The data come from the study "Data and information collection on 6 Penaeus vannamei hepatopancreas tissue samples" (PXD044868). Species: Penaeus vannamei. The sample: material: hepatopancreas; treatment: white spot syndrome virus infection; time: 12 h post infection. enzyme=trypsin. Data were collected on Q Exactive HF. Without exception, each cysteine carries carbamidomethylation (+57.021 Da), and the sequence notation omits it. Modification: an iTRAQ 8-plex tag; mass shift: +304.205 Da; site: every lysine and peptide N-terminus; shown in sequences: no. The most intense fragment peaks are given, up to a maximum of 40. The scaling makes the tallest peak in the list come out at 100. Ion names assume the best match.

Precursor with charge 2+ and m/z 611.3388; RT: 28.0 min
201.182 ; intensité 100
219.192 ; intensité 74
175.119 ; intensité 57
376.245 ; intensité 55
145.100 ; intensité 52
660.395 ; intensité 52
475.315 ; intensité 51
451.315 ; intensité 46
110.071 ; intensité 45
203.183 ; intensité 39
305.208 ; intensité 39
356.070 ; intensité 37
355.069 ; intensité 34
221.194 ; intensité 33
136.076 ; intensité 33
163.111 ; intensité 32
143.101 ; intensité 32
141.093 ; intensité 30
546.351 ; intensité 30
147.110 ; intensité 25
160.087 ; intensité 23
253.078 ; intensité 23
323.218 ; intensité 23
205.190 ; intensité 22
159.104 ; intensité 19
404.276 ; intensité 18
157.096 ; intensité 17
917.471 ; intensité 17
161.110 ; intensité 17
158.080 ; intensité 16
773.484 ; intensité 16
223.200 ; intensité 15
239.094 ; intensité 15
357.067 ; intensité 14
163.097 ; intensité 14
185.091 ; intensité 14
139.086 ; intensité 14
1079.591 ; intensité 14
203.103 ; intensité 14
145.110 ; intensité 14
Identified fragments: 376.25 b1, 475.32 b2, 546.35 b3, 660.40 b4, 773.48 b5, 203.10 y2-H2O, 305.21 cleaved tag
Candidate: AVANLNNTT - 98%
Formula: C44[13C]7H88N15[15N]O18
Calculated mass: 1220.6668 Da
Bond coverage: 5 of 8
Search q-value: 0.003
Protein: Heterogeneous nuclear ribonucleoprotein L (C7M84_017022, A0A3R7PFQ9)
Protein positions: 133-141
Organism: Penaeus vannamei
Measured neutral mass: 1220.663 Da
Residues whose order the peaks leave open: N6-T9